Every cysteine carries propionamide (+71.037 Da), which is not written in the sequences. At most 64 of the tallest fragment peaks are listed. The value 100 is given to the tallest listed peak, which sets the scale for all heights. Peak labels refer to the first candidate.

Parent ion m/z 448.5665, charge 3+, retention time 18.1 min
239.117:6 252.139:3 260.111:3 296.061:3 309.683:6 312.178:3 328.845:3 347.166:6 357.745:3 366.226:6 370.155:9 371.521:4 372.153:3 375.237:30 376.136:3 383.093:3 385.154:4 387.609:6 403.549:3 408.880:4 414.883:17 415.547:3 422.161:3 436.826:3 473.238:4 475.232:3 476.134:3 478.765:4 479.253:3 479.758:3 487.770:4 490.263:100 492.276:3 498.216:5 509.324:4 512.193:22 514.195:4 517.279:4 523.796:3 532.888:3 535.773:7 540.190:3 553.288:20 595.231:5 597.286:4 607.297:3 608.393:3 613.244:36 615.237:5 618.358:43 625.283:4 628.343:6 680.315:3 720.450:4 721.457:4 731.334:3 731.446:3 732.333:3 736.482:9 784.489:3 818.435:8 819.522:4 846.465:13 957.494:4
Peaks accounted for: b2+ = 239.117 | y5++ = 309.683 | y6++ = 366.226 | b3+ = 370.155 | y3+ = 375.237 | y10+++ = 414.883 | y4-NH3+ = 473.238 | y8-H2O++ = 478.765 | y8-NH3++ = 479.253 | y8-NH3++ 13C = 479.758 | y8++ = 487.770 | y4+ = 490.263 | b4+ = 498.216 | int(HMQD) = 512.193 | y9++ = 553.288 | b5-H2O+ = 595.231 | b5+ = 613.244 | y5+ = 618.358 | y6+ = 731.446 | y7+ = 846.465 | y8-NH3+ = 957.494
Proposed peptide: THMQDLKDVTR, high, 99%
Chemical formula: C55H94N18O19S | Calculated mass: 1342.6663 Da | Precursor mass error: +8.4 ppm | Matched intensity: 68% | Bonds covered: 8 of 10 | Protein match: Septin-4 (SEPTIN4, O43236) | Organism: Homo sapiens | Observed mass: 1342.678 Da | Stretches of unproven order: V9-R11

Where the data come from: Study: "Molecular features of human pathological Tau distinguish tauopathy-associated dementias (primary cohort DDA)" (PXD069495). Sampled organism(s): Homo sapiens. The sample: material: cerebral cortex; clinical group: Alzheimer disease; extract: sarkosyl-insoluble fraction. The protease here was trypsin. The instrument was timsTOF Pro.